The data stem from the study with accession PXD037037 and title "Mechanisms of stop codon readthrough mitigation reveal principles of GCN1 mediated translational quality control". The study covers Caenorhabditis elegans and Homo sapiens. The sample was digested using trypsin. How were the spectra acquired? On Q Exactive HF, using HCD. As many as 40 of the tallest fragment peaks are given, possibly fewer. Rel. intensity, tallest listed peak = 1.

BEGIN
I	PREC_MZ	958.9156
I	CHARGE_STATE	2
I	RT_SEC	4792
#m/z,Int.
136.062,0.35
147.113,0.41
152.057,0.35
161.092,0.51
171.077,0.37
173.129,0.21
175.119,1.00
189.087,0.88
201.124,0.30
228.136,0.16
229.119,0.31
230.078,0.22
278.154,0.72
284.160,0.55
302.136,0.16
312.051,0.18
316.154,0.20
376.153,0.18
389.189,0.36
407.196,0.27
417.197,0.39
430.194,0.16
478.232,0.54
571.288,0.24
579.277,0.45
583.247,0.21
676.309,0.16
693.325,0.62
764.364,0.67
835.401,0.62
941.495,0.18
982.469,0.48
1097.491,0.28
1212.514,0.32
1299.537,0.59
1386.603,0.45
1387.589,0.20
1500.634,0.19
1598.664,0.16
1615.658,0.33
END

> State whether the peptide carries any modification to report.
No reportable modification.

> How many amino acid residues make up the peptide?
It contains 18 residues.

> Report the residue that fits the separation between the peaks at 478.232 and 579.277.
The distance between the peaks is 101.045, which fits the residue mass of threonine (T), 101.048.

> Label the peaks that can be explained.
147.11: y1 +K; 278.15: y2 +M; 407.20: y3 +E; 478.23: y4 +A; 579.28: y5 +T; 693.33: y6 +N; 764.36: y7 +A; 835.40: y8 +A; 982.47: y9 +F; 1097.49: y10 +D; 1212.51: y11 +D; 1299.54: y12 +S; 1386.60: y13 +S; 1500.63: y14 +N; 1615.66: y15 +D; 189.09: b2 +TS; 417.20: b4 +ID; 389.19: y3-H2O; 676.31: y6-NH3; 171.08: b2-H2O; 284.16: b3-H2O; 161.09: a2; 173.13: internal-SI-CO; 201.12: internal-SI; 229.12: internal-ID; 230.08: internal-DN; 302.14: internal-TAE; 430.19: internal-SIDN

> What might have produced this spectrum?
TSIDNSSDDFAANTAEMK
Assignment confidence: 99%